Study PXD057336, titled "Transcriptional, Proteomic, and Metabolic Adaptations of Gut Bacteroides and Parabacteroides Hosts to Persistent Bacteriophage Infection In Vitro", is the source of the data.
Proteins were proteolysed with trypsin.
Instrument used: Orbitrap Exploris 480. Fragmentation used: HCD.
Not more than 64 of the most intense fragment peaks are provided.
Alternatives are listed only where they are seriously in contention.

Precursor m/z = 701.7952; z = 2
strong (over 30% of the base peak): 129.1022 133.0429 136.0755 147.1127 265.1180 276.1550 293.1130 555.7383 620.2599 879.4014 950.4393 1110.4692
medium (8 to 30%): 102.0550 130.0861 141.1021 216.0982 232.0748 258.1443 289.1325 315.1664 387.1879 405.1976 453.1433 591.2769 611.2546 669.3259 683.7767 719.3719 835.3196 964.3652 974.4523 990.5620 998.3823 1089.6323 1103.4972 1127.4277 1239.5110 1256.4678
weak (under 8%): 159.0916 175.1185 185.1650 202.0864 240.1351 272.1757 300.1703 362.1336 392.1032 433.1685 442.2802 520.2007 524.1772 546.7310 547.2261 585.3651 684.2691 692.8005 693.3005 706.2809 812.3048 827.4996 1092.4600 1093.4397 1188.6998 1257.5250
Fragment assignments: 102.0550: Imm-E, 129.1022: y1-H2O, 130.0861: y1-NH3, 133.0429: Imm-C(cam), 136.0755: Imm-Y, 147.1127: y1, 159.0916: Imm-W, 232.0748: internal-C(+57.02)A, 258.1443: y2-H2O, 265.1180: a2, 276.1550: y2, 289.1325: internal-C(+57.02)K, 293.1130: b2, 387.1879: y3-H2O, 392.1032: internal-C(+57.02)AC(+57.02), 405.1976: y3, 453.1433: b3, 520.2007: internal-C(+57.02)AC(+57.02)K, 524.1772: b4, 546.7310: y8-H2O²⁺, 547.2261: y8-NH3²⁺, 555.7383: y8²⁺, 591.2769: y4, 611.2546: y9-H2O²⁺, 620.2599: y9²⁺, 719.3719: y5, 812.3048: b6, 879.4014: y6, 950.4393: y7, 998.3823: b7, 1092.4600: y8-H2O, 1093.4397: y8-NH3, 1110.4692: y8, 1127.4277: b8, 1239.5110: y9, 1256.4678: b9
Possible sequences:
- YEC(+57.02)AC(+57.02)KWEEK 99%
Modifications: carbamidomethylation on C3 and carbamidomethylation on C5 | Theoretical neutral mass: 1401.5693 Da | Intensity explained: 81% | Bond coverage: 9 of 9 | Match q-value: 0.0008 | Peptide ends: one end was not made by the enzyme | Residues whose order the peaks leave open: none